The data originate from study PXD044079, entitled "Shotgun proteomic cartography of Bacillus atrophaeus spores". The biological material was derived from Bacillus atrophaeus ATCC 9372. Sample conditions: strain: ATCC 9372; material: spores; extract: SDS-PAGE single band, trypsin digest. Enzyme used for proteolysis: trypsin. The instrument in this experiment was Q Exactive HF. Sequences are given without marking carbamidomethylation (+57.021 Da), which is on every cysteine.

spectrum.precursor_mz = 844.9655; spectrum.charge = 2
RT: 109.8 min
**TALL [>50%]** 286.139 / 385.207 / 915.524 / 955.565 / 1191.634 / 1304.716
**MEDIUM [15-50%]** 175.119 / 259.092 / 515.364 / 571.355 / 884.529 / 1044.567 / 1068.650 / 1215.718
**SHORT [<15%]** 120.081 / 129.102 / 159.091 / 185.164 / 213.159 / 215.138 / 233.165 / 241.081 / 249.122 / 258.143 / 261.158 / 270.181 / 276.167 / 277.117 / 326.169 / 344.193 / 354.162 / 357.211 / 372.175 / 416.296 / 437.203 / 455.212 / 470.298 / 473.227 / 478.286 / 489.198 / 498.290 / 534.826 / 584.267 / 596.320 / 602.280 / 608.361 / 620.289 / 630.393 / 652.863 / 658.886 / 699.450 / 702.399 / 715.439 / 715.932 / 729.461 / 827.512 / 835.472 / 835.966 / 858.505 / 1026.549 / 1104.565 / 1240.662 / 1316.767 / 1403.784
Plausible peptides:
  DGIVIFEGEVDVLKR (confident)
Mods: none
Error: +1.2 ppm
Matched intensity: 58%
Bonds covered: 11 of 14
Source protein: Translation initiation factor IF-2 (infB, A0ABM5LWF1)
Protein's organism: Bacillus atrophaeus
Neutral mass: 1687.916 Da
Order taken from the database: D1-I3, L13-K14
Identified fragments: {"120.081": "imm(F)", "175.119": "y_1", "185.164": "int(IV-CO)", "213.159": "int(IV)", "233.165": "int(IF-CO)", "249.122": "int(FE-CO)", "258.143": "a_3", "261.158": "int(IF)", "270.181": "int(GIV)", "277.117": "int(FE)", "286.139": "b_3", "357.211": "a_4", "385.207": "b_4", "416.296": "y_3", "470.298": "a_5", "498.290": "b_5", "515.364": "y_4", "596.320": "y_10^2+", "630.393": "y_5", "652.863": "y_11^2+", "702.399": "y_12^2+", "729.461": "y_6", "858.505": "y_7", "915.524": "y_8", "1026.549": "y_9-H2O", "1044.567": "y_9", "1191.634": "y_10", "1304.716": "y_11", "1403.784": "y_12"}